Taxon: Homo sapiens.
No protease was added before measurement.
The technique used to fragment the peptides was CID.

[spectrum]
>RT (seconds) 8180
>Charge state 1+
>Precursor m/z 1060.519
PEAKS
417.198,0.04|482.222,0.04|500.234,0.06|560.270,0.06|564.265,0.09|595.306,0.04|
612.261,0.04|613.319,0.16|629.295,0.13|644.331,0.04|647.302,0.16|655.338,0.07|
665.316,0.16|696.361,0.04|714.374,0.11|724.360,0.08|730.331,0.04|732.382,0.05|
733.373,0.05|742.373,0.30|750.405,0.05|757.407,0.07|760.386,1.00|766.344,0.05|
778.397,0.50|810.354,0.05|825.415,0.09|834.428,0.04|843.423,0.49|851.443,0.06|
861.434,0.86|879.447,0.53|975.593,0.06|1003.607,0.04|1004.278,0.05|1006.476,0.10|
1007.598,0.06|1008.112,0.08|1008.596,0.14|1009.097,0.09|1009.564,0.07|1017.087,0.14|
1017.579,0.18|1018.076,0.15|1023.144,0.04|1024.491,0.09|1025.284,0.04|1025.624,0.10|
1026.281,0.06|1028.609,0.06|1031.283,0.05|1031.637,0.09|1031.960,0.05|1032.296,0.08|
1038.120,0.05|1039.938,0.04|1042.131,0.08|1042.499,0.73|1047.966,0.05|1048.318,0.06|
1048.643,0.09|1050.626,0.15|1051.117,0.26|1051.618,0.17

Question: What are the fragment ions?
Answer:
ion	m/z
b7-18	760.386
b8-18	861.434
prec-18	1042.499
b8	879.447
b7	778.397
b6-18	647.302
b6	665.316
b5	564.265
y6	757.407
a7	750.405
y5	644.331
b4	417.198

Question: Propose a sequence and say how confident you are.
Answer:
  SSELFTLTY | 99%

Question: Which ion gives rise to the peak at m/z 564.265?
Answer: m/z 564.265 is identified as b5, representing the first 5 residues (SSELF), charge 1+.

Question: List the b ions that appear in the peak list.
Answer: b4, b5, b6, b7 and b8.

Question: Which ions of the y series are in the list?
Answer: y5 and y6.